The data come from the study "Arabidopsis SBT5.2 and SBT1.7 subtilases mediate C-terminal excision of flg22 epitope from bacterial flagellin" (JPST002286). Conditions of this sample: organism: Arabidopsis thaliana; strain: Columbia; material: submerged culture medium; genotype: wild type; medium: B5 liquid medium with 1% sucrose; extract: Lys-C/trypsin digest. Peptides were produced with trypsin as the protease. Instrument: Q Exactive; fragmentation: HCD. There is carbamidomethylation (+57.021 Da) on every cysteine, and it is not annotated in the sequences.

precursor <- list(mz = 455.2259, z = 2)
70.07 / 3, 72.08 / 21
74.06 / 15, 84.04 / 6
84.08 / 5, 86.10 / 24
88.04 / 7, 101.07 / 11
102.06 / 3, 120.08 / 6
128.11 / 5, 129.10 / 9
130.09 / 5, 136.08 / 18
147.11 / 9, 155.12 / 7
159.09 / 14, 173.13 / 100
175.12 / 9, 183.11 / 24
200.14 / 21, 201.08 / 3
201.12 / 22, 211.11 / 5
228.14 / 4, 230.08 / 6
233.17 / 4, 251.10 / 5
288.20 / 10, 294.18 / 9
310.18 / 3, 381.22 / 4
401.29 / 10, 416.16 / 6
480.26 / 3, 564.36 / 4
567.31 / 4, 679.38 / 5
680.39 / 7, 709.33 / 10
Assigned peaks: a2 173.13; b2-H2O 183.11; b2 201.12; immonium V 72.08; a1 74.06; immonium W 159.09; y5 709.33; y1-H2O 129.10; y2 294.18; y1 147.11; immonium D 88.04; int(DN) 230.08; int(DNW) 416.16; immonium F 120.08; y1-NH3 130.09; immonium K-NH3 84.08; y3 480.26
Putative peptide: TVDNWFK [98%]
Molecular formula: C43H60N10O12 | Error: -2.2 ppm | Share of listed intensity explained: 61% | Bond coverage: 4 of 6 | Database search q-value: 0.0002 | Neutral mass: 908.437 Da | Order taken from the database: T1-V2, D3-N4